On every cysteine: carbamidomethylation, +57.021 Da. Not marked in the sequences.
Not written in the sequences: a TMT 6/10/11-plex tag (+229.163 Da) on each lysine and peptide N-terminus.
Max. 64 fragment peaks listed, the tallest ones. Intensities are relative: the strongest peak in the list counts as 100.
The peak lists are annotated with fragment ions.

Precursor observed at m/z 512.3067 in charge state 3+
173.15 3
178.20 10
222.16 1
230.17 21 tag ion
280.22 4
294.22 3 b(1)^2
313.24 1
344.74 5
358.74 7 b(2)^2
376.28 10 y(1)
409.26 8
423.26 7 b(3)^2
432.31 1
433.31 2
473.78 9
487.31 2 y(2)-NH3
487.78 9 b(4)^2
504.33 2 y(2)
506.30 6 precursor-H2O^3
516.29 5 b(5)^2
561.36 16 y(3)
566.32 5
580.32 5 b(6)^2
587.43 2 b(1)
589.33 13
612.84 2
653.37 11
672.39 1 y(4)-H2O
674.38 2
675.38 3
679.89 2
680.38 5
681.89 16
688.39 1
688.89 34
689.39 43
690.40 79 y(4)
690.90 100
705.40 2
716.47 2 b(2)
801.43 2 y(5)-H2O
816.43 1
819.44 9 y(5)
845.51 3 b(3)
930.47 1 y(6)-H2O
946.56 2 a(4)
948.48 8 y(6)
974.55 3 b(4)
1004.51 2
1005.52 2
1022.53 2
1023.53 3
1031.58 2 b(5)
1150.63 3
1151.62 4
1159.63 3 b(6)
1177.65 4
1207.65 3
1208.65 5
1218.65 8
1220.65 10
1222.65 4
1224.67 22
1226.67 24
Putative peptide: KEEEGQK (prob. 0.99)
Mods: only the fixed ones
Matched intensity: 36%
Backbone bonds with an ion: 6 of 6
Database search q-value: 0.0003
Taxon: Mus musculus
Measured neutral mass: 1533.898 Da
Residues whose order the peaks leave open: none

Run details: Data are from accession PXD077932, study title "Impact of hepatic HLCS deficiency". Origin (species): Mus musculus. Recorded for this sample: run type: fraction series; material: liver; genotype: Hlcs floxed; time: 24 h fasted; tmt mix: eGFP-injected control and iCre-injected Hlcs liver knockout; fraction: 14. Proteins were cut into peptides with trypsin. The fragmentation method was HCD, and the measurements were made on Orbitrap Fusion Lumos.